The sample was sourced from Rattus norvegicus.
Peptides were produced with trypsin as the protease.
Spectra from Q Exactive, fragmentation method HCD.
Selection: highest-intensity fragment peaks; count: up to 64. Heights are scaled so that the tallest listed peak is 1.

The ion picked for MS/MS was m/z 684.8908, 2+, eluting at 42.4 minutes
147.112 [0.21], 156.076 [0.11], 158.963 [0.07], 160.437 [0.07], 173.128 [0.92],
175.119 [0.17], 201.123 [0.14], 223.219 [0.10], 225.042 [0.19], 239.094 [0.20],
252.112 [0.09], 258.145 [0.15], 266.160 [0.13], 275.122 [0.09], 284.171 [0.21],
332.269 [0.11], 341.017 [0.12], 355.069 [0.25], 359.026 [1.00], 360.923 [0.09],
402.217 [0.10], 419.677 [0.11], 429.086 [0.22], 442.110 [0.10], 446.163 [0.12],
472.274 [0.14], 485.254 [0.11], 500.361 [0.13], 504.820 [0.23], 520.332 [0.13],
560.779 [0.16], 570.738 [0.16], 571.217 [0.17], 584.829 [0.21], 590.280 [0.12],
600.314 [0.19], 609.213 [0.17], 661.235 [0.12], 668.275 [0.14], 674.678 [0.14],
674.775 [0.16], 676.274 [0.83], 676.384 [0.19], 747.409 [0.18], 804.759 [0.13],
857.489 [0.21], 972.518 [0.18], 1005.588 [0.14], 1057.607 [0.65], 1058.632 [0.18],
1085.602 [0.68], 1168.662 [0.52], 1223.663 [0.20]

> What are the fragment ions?
147.112 y(1) +K | 284.171 y(2) +H | 1005.588 y(8) | 584.829 y(9) 2+ +Y | 201.123 b(2) +TV | 747.409 b(6) | 972.518 b(8) +PQ | 1085.602 b(9) +L | 266.160 y(2)-H2O | 173.128 a(2) | 1057.607 a(9)

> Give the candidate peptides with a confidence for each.
TVYQVRPQLHK (99%)

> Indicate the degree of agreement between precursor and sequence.
Using the theoretical m/z of 684.8910, one obtains an error of -0.2 ppm.

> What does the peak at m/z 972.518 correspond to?
m/z 972.518 is b(8): the first 8 residues (TVYQVRPQ), charge 1+.